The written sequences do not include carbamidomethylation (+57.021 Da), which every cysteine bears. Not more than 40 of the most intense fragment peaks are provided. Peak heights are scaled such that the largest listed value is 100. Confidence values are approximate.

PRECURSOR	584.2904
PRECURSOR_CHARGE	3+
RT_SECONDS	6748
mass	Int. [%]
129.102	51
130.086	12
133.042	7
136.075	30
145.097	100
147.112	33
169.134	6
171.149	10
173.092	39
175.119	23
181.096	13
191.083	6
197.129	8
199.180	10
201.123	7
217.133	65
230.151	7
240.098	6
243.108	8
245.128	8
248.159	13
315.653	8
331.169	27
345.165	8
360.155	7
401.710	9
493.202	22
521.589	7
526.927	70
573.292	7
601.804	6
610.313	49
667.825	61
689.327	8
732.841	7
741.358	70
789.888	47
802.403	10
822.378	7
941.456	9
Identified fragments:
y1 +K: 147.112
y2 +T: 248.159
y7: 802.403
y7²⁺: 401.710
y10²⁺ +NRF: 610.313
y11²⁺ +D: 667.825
y12²⁺ +F: 741.358
y13²⁺ +P: 789.888
y13³⁺: 526.927
b2 +TA: 173.092
y1-H2O: 129.102
y1-NH3: 130.086
y2-H2O: 230.151
y5-H2O: 573.292
y10-NH3²⁺: 601.804
y12-NH3²⁺: 732.841
a2: 145.097
PF-CO internal: 217.133
NQ internal: 243.108
PF internal: 245.128
PFD internal: 360.155
ID: TAPFDNRFPNTNQTK
Est. probability: 0.99
Molecular formula: C76H115N23O25; Calculated monoisotopic mass: 1749.8434 Da; Mass error: +3.4 ppm; Share of listed intensity explained: 75%; Bonds covered: 7 of 14; Neutral mass: 1749.849 Da; Stretches of unproven order: T1-A2, N6-F8, P9-Q13

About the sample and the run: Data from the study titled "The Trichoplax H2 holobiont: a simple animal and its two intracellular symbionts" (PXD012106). The sample under study is from Trichoplax sp. H2. Experimental condition: material: whole animals. Digestion protease: trypsin. Acquired on Q Exactive with HCD.